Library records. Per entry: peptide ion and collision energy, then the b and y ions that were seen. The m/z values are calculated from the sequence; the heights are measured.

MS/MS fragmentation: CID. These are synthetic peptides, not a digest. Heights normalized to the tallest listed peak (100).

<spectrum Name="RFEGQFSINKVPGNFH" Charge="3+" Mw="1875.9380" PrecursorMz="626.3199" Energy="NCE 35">
<x>209.10 217.11 286.13 303.15 304.18 309.65 335.67 383.19 417.19 426.70 433.22 456.74 474.21 483.25 490.24 513.28 540.27 556.80 571.26 604.31 618.30 653.85 670.33 694.36 702.38 722.87 730.89 765.37 787.91 798.43 852.40 861.44 912.47 965.48 1025.55 1079.53 1112.58 1207.62 1306.69 1387.71</x>
<intensity>1.3 0.5 2.5 3.2 1.5 0.1 1.9 1.2 5.8 2.9 3.8 3.7 6.2 0.3 1.0 1.9 1.1 2.6 100.0 4.6 10.1 64.6 24.6 0.4 3.2 2.6 1.5 12.8 4.8 7.2 29.7 42.8 12.1 26.3 2.1 17.3 0.9 5.0 1.2 0.1</intensity>
<ion>"y3++" "b3++" "y5++" "y2" "b2" "b5++" "y6++" "b6++" "y3" "b7++" "b3" "y8++" "y4" "b8++" "b4" "y9++" "b9++" "y10++" "y5" "b10++" "b5" "b11++" "y6" "y12++" "b12++" "y13++" "b13++" "b6" "b14++" "y7" "b7" "b15++" "y8" "b8" "y9" "b9" "y10" "b10" "b11" "y12"</ion>
</spectrum>

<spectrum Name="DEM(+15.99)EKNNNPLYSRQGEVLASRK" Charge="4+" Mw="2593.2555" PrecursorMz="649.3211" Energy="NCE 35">
<x>225.15 231.15 245.08 268.16 287.69 303.21 325.13 329.86 337.22 382.15 390.25 392.11 401.74 430.25 439.17 461.28 465.26 494.28 496.19 521.15 535.30 544.72 573.32 574.37 601.26 611.33 615.85 649.25 649.34 673.44 674.31 682.79 692.04 697.38 726.31 735.68 753.92 763.29 784.07 802.45 802.48 804.36 816.72 859.47 859.50 868.39 877.34 916.49 961.42 973.51 987.56 991.38 1010.96 1037.56 1067.50 1088.43 1103.02 1143.66 1146.53 1201.52 1224.58 1230.69 1364.58</x>
<intensity>0.1 0.6 4.2 0.4 3.4 0.9 0.6 0.3 3.4 0.6 4.6 4.0 0.7 2.6 2.7 17.6 4.9 1.8 15.4 3.2 44.0 15.1 3.6 12.1 6.8 6.3 18.0 0.1 0.1 5.0 6.3 2.4 7.3 70.3 2.5 11.3 12.3 6.0 6.1 100.0 100.0 6.3 5.4 6.5 6.5 1.1 5.4 1.0 12.5 1.5 2.1 13.4 13.6 0.6 0.9 0.3 0.4 0.1 0.1 0.4 0.3 0.1 0.1</intensity>
<ion>"y6+++" "y4++" "b2" "y7+++" "y5++" "y2" "b5++" "y9+++" "y6++" "b6++" "y3" "b3" "y7++" "y8++" "b7++" "y4" "y12+++" "y9++" "b8++" "b4" "y14+++" "b9++" "y15+++" "y5" "b10++" "y16+++" "y11++" "b5" "y17+++" "y6" "b17+++" "b11++" "y18+++" "y12++" "b12++" "b19+++" "y13++" "b6" "y20+++" "y14++" "y7" "b13++" "b21+++" "y15++" "y8" "b14++" "b7" "y16++" "b16++" "y17++" "y9" "b8" "b17++" "y18++" "b18++" "b9" "b19++" "y10" "b20++" "b10" "b21++" "y11" "b11"</ion>
</spectrum>

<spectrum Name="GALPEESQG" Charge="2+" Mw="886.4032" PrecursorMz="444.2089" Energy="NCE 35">
<x>129.07 204.10 242.15 291.13 339.20 420.17 468.25 549.22 597.29 646.27 684.32 759.35 812.38</x>
<intensity>2.3 2.1 45.5 45.5 9.1 20.0 19.3 7.8 59.0 100.0 5.4 2.7 2.3</intensity>
<ion>"b2" "y2" "b3" "y3" "b4" "y4" "b5" "y5" "b6" "y6" "b7" "y7" "b8"</ion>
</spectrum>

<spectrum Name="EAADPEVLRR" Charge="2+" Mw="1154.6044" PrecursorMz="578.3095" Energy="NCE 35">
<x>175.12 201.09 272.12 331.22 336.71 385.24 387.15 442.75 444.30 478.27 484.20 491.25 513.79 543.37 613.25 672.42 712.31 769.47 825.40 884.49 955.53 981.50 1026.57</x>
<intensity>1.5 0.1 3.1 0.2 0.3 100.0 1.1 0.8 0.5 0.2 0.1 0.1 3.5 1.8 1.6 0.3 0.1 2.2 0.1 0.1 0.1 2.0 0.1</intensity>
<ion>"y1" "b2" "b3" "y2" "y5++" "y6++" "b4" "y7++" "y3" "y8++" "b5" "b9++" "y9++" "y4" "b6" "y5" "b7" "y6" "b8" "y7" "y8" "b9" "y9"</ion>
</spectrum>

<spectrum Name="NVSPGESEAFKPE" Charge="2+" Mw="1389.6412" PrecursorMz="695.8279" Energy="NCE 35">
<x>214.12 245.11 301.15 373.21 398.20 404.20 455.22 497.23 520.28 545.76 573.77 584.27 589.27 591.31 622.30 638.81 671.30 720.36 800.34 807.39 871.38 936.43 993.45 1018.45 1090.51 1146.54 1177.54 1243.60 1276.61</x>
<intensity>15.3 26.7 11.5 24.5 0.7 0.1 0.4 0.3 6.7 44.0 0.4 4.8 90.2 8.5 2.1 3.9 2.0 3.8 4.6 12.2 5.9 2.4 3.7 35.6 100.0 57.5 75.0 0.1 0.1</intensity>
<ion>"b2" "y2" "b3" "y3" "b4" "y7++" "b5" "y9++" "y4" "y10++" "b11++" "b6" "y11++" "y5" "b12++" "y12++" "b7" "y6" "b8" "y7" "b9" "y8" "y9" "b10" "y10" "b11" "y11" "b12" "y12"</ion>
</spectrum>

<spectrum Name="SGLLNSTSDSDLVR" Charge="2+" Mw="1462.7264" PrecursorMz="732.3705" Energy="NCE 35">
<x>258.14 274.19 371.23 387.27 396.20 446.72 485.27 490.24 502.30 547.26 572.30 589.33 603.80 673.35 688.85 704.36 760.38 791.39 875.41 892.44 962.44 979.47 1077.47 1093.51 1190.55 1206.60 1289.62 1319.68</x>
<intensity>21.7 6.5 16.9 8.6 0.9 0.3 14.3 0.3 9.7 1.6 8.9 21.6 15.9 5.5 1.1 27.6 2.5 67.7 10.0 67.3 6.4 80.4 12.3 100.0 7.0 12.6 10.6 0.2</intensity>
<ion>"b3" "y2" "b4" "y3" "y7++" "y8++" "b5" "y9++" "y4" "y10++" "b6" "y5" "y11++" "b7" "y13++" "y6" "b8" "y7" "b9" "y8" "b10" "y9" "b11" "y10" "b12" "y11" "b13" "y12"</ion>
</spectrum>

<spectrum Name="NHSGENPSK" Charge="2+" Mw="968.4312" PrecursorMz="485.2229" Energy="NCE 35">
<x>147.11 223.12 234.14 252.11 263.11 287.65 316.16 320.13 331.20 339.14 359.67 368.65 396.16 412.17 428.20 445.24 525.21 574.28 631.30 639.25 718.34 736.30 823.33 855.40</x>
<intensity>2.5 2.5 5.1 55.5 3.1 0.9 1.6 2.2 11.1 13.9 3.3 6.5 4.6 6.5 44.8 18.9 12.4 3.1 35.7 13.5 100.0 2.5 11.1 1.7</intensity>
<ion>"y1" "y4++" "y2" "b2" "b5++" "y5++" "y6++" "b6++" "y3" "b3" "y7++" "b7++" "b4" "b8++" "y8++" "y4" "b5" "y5" "y6" "b6" "y7" "b7" "b8" "y8"</ion>
</spectrum>

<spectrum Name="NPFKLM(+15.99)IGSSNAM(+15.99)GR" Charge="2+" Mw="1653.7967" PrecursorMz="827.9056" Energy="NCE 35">
<x>232.14 359.17 369.66 379.18 398.17 450.21 487.27 528.23 546.28 564.26 584.78 600.35 603.30 648.82 651.29 712.34 722.36 738.32 740.85 747.39 770.88 860.47 908.43 917.49 1004.52 1055.46 1091.56 1168.54 1205.60 1296.64 1423.67 1480.69</x>
<intensity>3.9 52.4 4.0 18.3 27.4 9.9 32.3 2.4 2.2 17.7 17.2 92.3 7.1 74.2 35.1 20.0 80.7 54.0 22.7 26.5 36.9 51.2 74.3 29.8 12.9 75.5 6.0 100.0 6.0 29.1 9.1 7.0</intensity>
<ion>"y2" "b3" "y7++" "y3" "y8++" "y4" "b4" "y10++" "b10++" "y5" "y11++" "b5" "b11++" "y12++" "y6" "b13++" "y13++" "y7" "b14++" "b6" "y14++" "b7" "y9" "b8" "b9" "y10" "b10" "y11" "b11" "y12" "b13" "b14"</ion>
</spectrum>

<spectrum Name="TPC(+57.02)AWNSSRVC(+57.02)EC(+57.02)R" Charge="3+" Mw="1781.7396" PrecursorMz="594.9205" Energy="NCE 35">
<x>175.12 199.11 312.62 335.15 359.14 362.15 430.18 440.20 464.19 483.72 527.23 530.74 580.27 584.25 616.25 624.22 660.28 677.29 712.81 723.29 724.81 730.30 792.83 804.82 817.33 841.35 879.39 904.36 1060.46 1159.53</x>
<intensity>0.5 3.4 0.8 12.2 2.8 0.6 6.8 2.7 1.2 4.2 9.7 5.0 8.7 17.4 1.4 1.6 2.1 71.3 61.7 2.6 8.7 1.8 100.0 1.4 0.7 10.3 0.2 0.1 0.3 0.2</intensity>
<ion>"y1" "b2" "y4++" "y2" "b3" "y5++" "b4" "y6++" "y3" "y7++" "y8++" "b9++" "b10++" "y9++" "b5" "y4" "b11++" "y10++" "y11++" "y5" "b12++" "b6" "y12++" "b13++" "b7" "y13++" "y6" "b8" "b9" "b10"</ion>
</spectrum>

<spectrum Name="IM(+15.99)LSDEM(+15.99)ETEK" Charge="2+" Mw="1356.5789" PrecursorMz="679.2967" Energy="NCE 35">
<x>261.13 276.16 327.14 374.21 377.20 461.24 506.25 549.24 576.27 622.75 653.28 705.31 782.32 852.35 897.35 981.39 984.38 1082.44 1097.47 1211.48 1244.50</x>
<intensity>24.5 1.9 0.1 11.6 4.9 5.1 4.0 4.3 9.7 31.9 8.9 2.1 17.5 2.2 22.5 3.5 41.6 2.2 100.0 4.4 1.3</intensity>
<ion>"b2" "y2" "y5++" "b3" "y3" "b4" "y4" "y9++" "b5" "y10++" "y5" "b6" "y6" "b7" "y7" "b8" "y8" "b9" "y9" "b10" "y10"</ion>
</spectrum>